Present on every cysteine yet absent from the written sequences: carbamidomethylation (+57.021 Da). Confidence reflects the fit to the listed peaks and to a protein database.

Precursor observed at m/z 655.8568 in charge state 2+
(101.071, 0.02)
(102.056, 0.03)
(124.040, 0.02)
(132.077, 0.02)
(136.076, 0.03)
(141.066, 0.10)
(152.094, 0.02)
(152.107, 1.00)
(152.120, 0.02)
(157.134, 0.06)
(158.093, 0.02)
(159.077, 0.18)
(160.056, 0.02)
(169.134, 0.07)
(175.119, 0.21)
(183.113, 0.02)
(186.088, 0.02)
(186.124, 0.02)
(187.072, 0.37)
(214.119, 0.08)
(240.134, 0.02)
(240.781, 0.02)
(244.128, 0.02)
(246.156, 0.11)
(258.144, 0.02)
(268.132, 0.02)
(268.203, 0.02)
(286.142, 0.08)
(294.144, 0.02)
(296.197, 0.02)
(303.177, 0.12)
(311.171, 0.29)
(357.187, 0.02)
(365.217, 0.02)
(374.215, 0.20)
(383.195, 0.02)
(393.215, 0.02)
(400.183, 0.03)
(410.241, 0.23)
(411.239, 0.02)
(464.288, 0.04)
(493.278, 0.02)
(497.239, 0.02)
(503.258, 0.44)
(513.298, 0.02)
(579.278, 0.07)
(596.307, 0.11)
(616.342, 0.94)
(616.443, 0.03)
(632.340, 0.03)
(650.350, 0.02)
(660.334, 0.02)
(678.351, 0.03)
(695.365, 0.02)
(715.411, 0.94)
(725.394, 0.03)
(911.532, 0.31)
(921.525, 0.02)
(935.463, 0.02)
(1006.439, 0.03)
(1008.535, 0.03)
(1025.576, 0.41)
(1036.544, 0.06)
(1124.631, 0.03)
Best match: GEVNK(+68.03)VIEQAR (99%)
Chemical formula: C56H95N17O19
Error: +0.0 ppm
Bonds covered: 9 of 10
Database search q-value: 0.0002
Protein's organism: Escherichia coli
Order not fixed by the main ion series: G1-E2
Peak identities:
ion	m/z
Q immonium	101.07
E immonium	102.06
y1-NH3	158.09
a2	159.08
y1	175.12
int. VN-CO	186.12
b2	187.07
int. VN	214.12
y2	246.16
a3	258.14
b3-H2O	268.13
int. K(+68.03)V-CO	268.20
b3	286.14
int. K(+68.03)V	296.20
int. NK(+68.03)	311.17
y3-NH3	357.19
y3	374.22
b4	400.18
int. VNK(+68.03)	410.24
y4	503.26
b5-NH3	579.28
b5	596.31
y5	616.34
b6-NH3	678.35
y6	715.41
y7	911.53
y8	1025.58

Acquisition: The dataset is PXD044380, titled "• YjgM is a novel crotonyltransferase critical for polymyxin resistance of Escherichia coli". In terms of species, the sample is from Escherichia coli. Recorded for this sample: material: whole-cell protein; genotype: wild type; extract: crotonyl-lysine peptide enrichment. The protein sample was treated with trypsin for digestion. Instrument: Q Exactive (fragmentation by HCD).